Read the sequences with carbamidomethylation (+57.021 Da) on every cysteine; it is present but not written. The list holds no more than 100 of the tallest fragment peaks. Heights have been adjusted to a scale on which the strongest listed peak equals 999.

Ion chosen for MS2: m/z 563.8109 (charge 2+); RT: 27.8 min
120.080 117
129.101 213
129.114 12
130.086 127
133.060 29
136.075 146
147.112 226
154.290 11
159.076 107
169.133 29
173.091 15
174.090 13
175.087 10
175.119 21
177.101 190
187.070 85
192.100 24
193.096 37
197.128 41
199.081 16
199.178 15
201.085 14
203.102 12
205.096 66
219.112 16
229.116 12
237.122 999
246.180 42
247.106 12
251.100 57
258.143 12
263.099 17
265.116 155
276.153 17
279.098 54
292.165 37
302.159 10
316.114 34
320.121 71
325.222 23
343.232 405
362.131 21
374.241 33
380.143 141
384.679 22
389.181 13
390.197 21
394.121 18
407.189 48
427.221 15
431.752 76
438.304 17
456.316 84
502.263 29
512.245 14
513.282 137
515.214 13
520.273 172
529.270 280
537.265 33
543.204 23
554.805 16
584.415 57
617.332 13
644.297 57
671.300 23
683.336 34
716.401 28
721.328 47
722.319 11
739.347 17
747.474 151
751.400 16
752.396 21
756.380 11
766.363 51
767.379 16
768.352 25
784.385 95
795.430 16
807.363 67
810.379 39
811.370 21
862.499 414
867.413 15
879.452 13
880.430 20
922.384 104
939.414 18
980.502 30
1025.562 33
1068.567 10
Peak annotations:
129.101 → y1-H2O
130.086 → y1-NH3
136.075 → imm(Y)
147.112 → y1
169.133 → int. PV-CO
197.128 → int. PV
237.122 → a2
246.180 → y2
247.106 → b2-H2O
251.100 → int. YD-CO
265.116 → b2
279.098 → int. YD
292.165 → int. YK
325.222 → y3-H2O
343.232 → y3
362.131 → b3-H2O
374.241 → y6 2+
380.143 → b3
407.189 → int. DYK
431.752 → y7 2+
438.304 → y4-H2O
456.316 → y4
513.282 → y8 2+
515.214 → a4
520.273 → int. DYKI
543.204 → b4
554.805 → prec-H2O 2+
584.415 → y5
671.300 → b5
747.474 → y6
784.385 → b6
862.499 → y7
980.502 → b8
1025.562 → y8
Candidate: TYDYKIPVK - 99%
Mods: none
Elemental formula: C54H83N11O15
Mass error: +0.2 ppm
Share of listed intensity explained: 66%
Backbone bonds with an ion: 8 of 8
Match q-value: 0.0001
Order not shown by the fragments: none

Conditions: The sample was obtained from Caenorhabditis elegans. Experimental condition: material: embryos; treatment: heat stress (26 °C); extract: GFP-Trap immunoprecipitation. Protein cleavage by trypsin. The instrument in this experiment was Orbitrap Exploris 480; ions were fragmented by HCD.